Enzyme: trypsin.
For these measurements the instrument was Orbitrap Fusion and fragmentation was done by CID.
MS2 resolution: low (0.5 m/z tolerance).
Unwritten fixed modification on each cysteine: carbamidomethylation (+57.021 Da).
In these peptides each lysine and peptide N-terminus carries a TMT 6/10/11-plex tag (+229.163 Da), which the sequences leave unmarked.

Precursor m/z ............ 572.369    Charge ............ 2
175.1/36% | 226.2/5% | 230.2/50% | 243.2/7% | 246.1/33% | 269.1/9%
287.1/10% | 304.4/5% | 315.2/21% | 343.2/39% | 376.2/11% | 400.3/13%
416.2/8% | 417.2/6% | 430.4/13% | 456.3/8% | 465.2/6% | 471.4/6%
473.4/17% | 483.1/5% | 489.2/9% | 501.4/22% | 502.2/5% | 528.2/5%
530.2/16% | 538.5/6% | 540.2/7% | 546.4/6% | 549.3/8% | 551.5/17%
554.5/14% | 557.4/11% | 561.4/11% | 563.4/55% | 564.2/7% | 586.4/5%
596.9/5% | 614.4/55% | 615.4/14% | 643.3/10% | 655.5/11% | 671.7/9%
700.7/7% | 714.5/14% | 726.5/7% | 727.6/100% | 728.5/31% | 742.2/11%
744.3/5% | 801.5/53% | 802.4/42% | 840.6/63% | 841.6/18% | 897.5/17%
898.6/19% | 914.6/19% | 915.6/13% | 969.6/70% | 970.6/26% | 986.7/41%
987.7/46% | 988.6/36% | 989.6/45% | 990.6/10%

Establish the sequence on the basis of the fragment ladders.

Neutral precursor mass: 1142.723 Da, from m/z 572.369 at charge 2+.

y ions in order from the C-terminus, measured from water plus a proton (19.018):
y1 175.1: +156.1 = R
y3 417.2: +242.1 = a gap that may be E + L/I, or N + Q (this step gives no order)
y4 530.2: +113.0 = L/I
y ion 801.5: +271.3 = a gap that may be D + R (this step gives no order)
From: last y ion; to: whole peptide (MH+); difference: 342.2 = L/I with the terminal +229.16

Series: b; read from: N-terminus; start: a proton (1.007):
b1 343.2: +342.2 = L/I with the terminal +229.16
b2 456.3: +113.1 = L/I
b3 557.4: +101.1 = T
b4 614.4: +57.0 = G
b5 727.6: +113.2 = L/I
b6 840.6: +113.0 = L/I
b7 969.6: +129.0 = E
Subtracting water and the last b ion from MH+: 156.1 = R

The sequence assigned to this spectrum is ILTGLLER, and its computed mass is 1142.723 Da. The ladders do not distinguish L from I.

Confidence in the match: 0.99
Interpreted peaks:
mz,ion
727.6,b5
969.6,b7
840.6,b6
614.4,b4
563.4,precursor-H2O(2+)
801.5,y7
343.2,b1
175.1,y1
728.5,b5 isotope
970.6,b7 isotope
315.2,a1
841.6,b6 isotope
530.2,y4
615.4,b4 isotope
400.3,y3-NH3
557.4,b3
287.1,y2-NH3
456.3,b2
417.2,y3
586.4,a4